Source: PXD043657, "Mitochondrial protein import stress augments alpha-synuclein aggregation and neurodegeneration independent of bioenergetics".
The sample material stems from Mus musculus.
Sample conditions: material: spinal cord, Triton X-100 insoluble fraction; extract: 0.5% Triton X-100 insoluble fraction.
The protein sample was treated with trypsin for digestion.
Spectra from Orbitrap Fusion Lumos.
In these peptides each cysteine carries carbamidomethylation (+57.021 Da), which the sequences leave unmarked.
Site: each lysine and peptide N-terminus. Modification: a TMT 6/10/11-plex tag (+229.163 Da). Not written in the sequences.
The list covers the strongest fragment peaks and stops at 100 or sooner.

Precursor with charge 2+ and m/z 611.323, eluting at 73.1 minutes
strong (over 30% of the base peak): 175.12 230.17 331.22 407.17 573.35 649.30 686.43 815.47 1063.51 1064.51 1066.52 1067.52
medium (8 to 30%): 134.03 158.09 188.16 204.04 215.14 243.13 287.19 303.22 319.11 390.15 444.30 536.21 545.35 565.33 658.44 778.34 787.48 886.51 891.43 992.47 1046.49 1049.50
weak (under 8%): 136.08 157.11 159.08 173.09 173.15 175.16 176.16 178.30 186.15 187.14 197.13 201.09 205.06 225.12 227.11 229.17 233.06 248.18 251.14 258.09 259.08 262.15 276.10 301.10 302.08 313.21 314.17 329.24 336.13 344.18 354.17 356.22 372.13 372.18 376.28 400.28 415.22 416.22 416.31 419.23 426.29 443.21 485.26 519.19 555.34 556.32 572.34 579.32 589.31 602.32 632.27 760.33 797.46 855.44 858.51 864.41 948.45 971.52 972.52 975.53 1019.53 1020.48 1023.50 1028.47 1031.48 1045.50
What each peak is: y2 = 336.13; y3 = 407.17; y4 = 536.21; y5 = 649.30; y6 = 778.34; y7 = 891.43; b1 = 331.22; b2 = 444.30; b3 = 573.35; b4 = 686.43; b5 = 815.47; b6 = 886.51; y1-H2O = 158.09; y1-NH3 = 159.08; y2-NH3 = 319.11; y3-NH3 = 390.15; y4-NH3 = 519.19; y5-NH3 = 632.27; y6-H2O = 760.33; b2-H2O = 426.29; b3-H2O = 555.34; b5-H2O = 797.46; a1 = 303.22; a2 = 416.31; a3 = 545.35; a4 = 658.44; a5 = 787.48; a6 = 858.51; parent-H2O++ = 602.32; internal EA-CO = 173.09; internal EA = 201.09; internal LE-CO = 215.14; internal LE-H2O = 225.12; internal LE = 243.13; internal IEA = 314.17; internal EIE-H2O = 354.17; internal LEI = 356.22; internal EIE = 372.18; internal EIEA = 443.21; internal LEIE = 485.26; tag ion = 230.17
Plausible peptides:
1. TLEIEACR(+0.98) [85%]
Modifications: citrullination on R8
Molecular formula: C48[13C]4H89N12[15N]O18S
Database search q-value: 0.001
Source protein: Neurofilament light polypeptide (Nefl, P08551)
Protein positions: 317-324
Residues whose order the peaks leave open: C7-R8